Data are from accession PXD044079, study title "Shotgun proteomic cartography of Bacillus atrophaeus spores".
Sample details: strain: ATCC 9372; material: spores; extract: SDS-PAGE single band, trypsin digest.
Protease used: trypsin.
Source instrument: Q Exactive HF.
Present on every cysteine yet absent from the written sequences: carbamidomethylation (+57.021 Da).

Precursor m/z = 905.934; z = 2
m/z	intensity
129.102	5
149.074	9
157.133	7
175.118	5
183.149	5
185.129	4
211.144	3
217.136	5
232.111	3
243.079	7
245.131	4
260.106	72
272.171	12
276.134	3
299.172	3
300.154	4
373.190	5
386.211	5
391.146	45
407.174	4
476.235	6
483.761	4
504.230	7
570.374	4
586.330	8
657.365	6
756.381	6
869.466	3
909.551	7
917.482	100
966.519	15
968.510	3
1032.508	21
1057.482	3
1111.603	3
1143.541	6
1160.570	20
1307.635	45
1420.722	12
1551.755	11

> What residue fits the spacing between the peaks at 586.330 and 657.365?
The gap comes to 71.035. The residue that fits is alanine (A), residue mass 71.037.

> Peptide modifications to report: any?
None.

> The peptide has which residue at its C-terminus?
R (arginine).

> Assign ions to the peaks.
ion	m/z
y8	917.482
b2	260.106
y11	1307.635
b3	391.146
y9	1032.508
y10	1160.570
y2	272.171
y12	1420.722
y13	1551.755
y5	586.330
b4	504.230
b2-NH3	243.079
a4	476.235
y6	657.365
y10-NH3	1143.541
int(MI-CO)	217.136
int(QMI)	373.190
y1	175.118
y3	386.211
int(MI)	245.131
int(FQ)	276.134
a2	232.111

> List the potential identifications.
* MQMIFQDPYASLNPR: 99%

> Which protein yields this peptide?
Oligopeptide ABC transporter ATP-binding protein (BATR1942_03370, A0ABN3Z9S8), residues 89 to 103.

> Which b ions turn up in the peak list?
b2, b3 and b4.